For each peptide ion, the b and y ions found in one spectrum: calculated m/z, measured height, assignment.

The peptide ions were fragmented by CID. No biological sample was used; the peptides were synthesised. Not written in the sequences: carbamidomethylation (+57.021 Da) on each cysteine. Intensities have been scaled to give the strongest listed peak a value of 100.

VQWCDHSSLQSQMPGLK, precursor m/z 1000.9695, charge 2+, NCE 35
414.271 78 y4
545.312 19 y5
574.244 3 b4
656.838 6 y12^2
673.370 6 y6
689.271 12 b5
714.351 3 y13^2
728.817 6 b12^2
760.402 31 y7
794.338 12 b13^2
826.330 28 b6
871.375 16 b15^2
887.406 100 y15^2
888.461 22 y8
913.362 22 b7
927.917 16 b16^2
951.435 6 y16^2
1088.577 28 y10
1113.478 19 b9
1175.609 44 y11
1241.537 31 b10
1312.668 41 y12
1328.569 6 b11
1427.695 16 y13
1456.627 22 b12
1587.725 91 y14
1773.805 6 y15

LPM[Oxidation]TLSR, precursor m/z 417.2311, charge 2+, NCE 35
211.144 3 b2
262.151 2 y2
312.163 5 y5^2
360.689 100 y6^2
375.235 2 y3
476.283 7 y4
623.318 12 y5
720.371 5 y6

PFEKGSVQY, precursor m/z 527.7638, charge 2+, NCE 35
182.081 16 y1
245.128 16 b2
310.140 11 y2
373.198 5 b7^2
374.171 16 b3
405.703 13 y7^2
409.208 3 y3
437.227 100 b8^2
496.240 5 y4
502.266 9 b4
553.262 4 y5
559.287 2 b5
646.320 6 b6
681.357 11 y6
745.388 35 b7
810.399 43 y7
873.446 34 b8
957.468 16 y8

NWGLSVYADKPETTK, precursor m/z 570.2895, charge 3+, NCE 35
301.130 6 b2
352.203 1 y6^2
358.151 2 b3
526.767 5 y9^2
619.817 10 y11^2
676.359 6 y12^2
704.870 100 y13^2
781.878 1 b14^2
797.909 2 y14^2

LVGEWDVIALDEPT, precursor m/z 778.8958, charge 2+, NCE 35
346.161 6 y3
399.224 2 b4
461.188 32 y4
574.272 21 y5
585.303 3 b5
645.309 56 y6
700.330 12 b6
758.393 27 y7
799.398 21 b7
857.461 4 y8
912.483 67 b8
972.488 3 y9
983.520 26 b9
1096.604 100 b10
1158.568 2 y10
1211.631 16 b11
1340.673 31 b12

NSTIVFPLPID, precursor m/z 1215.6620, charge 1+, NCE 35
344.182 2 y3
515.282 1 b5
554.318 17 y5
662.351 2 b6
701.387 20 y6
759.404 1 b7
800.455 4 y7
872.488 14 b8
969.540 3 b9
1014.587 2 y9
1082.625 100 b10
1101.619 2 y10

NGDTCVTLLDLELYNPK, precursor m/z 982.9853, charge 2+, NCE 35
358.208 25 y3
388.146 5 b4
521.272 18 y4
548.177 6 b5
609.342 2 y10^2
634.356 28 y5
647.245 17 b6
709.401 3 y12^2
748.293 9 b7
763.398 29 y6
789.416 2 y13^2
839.940 1 y14^2
861.377 34 b8
876.483 27 y7
897.453 2 y15^2
925.964 4 y16^2
974.461 23 b9
991.509 64 y8
1089.488 14 b10
1104.594 82 y9
1202.572 8 b11
1217.678 37 y10
1318.725 100 y11
1331.615 11 b12
1417.794 21 y12
1444.699 15 b13
1577.824 13 y13
1607.762 49 b14
1678.872 14 y14
1721.805 19 b15

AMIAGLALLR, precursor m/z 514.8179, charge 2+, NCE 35
175.119 17 y1
203.085 26 b2
288.203 27 y2
316.169 30 b3
387.206 38 b4
401.287 33 y3
413.779 47 y8^2
444.228 12 b5
472.324 47 y4
479.299 3 y9^2
557.312 31 b6
585.408 17 y5
628.349 24 b7
642.430 100 y6
713.467 83 y7
741.433 23 b8
826.551 55 y8
854.517 13 b9

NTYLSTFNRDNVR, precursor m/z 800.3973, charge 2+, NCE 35
274.187 3 y2
379.161 15 b3
387.204 2 y6^2
388.230 57 y3
460.738 5 y7^2
492.245 4 b4
503.257 15 y4
511.262 7 y8^2
554.778 16 y9^2
579.277 2 b5
606.786 2 b10^2
611.320 10 y10^2
659.358 1 y5
663.807 2 b11^2
692.852 12 y11^2
713.341 8 b12^2
743.376 9 y12^2
773.401 5 y6
920.470 2 y7
1021.517 1 y8
1097.537 10 b9
1108.549 2 y9
1212.564 100 b10
1221.633 2 y10
1326.607 8 b11
1425.676 22 b12

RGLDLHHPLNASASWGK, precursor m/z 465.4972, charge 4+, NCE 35
204.134 4 y2
239.126 6 y4^2
274.645 8 y5^2
309.503 6 b8^3
318.161 16 y6^2
346.696 3 b6^2
347.198 14 b9^3
353.680 8 y7^2
385.212 68 b10^3
390.214 12 y3
408.891 100 b11^3
410.701 13 y8^2
415.225 25 b7^2
435.555 3 y12^3
437.902 54 b12^3
442.241 43 b4
473.249 24 y13^3
477.246 46 y4
490.592 5 b14^3
515.769 7 y10^2
520.293 54 b9^2
548.283 70 y5
549.286 21 y15^3
555.325 2 b5
577.315 64 b10^2
612.833 73 b11^2
635.315 44 y6
652.828 2 y12^2
656.349 10 b12^2
692.384 11 b6
706.352 11 y7
820.395 9 y8
829.443 2 b7

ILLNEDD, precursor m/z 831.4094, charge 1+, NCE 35
249.072 2 y2
340.259 14 b3
378.114 9 y3
454.302 20 b4
492.157 46 y4
583.345 63 b5
605.241 100 y5
698.372 89 b6
718.325 14 y6

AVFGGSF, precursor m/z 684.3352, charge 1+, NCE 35
253.118 2 y2
310.140 2 y3
318.181 4 b3
367.161 8 y4
375.203 8 b4
432.224 21 b5
514.230 100 y5
519.256 63 b6

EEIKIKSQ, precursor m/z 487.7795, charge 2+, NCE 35
147.076 11 y1
234.108 33 y2
259.092 36 b2
302.195 23 y5^2
358.737 100 y6^2
362.203 62 y3
371.229 3 b6^2
372.177 10 b3
414.745 42 b7^2
423.258 26 y7^2
475.287 52 y4
500.271 6 b4
603.382 51 y5
613.356 16 b5
716.466 51 y6
741.451 9 b6
828.483 9 b7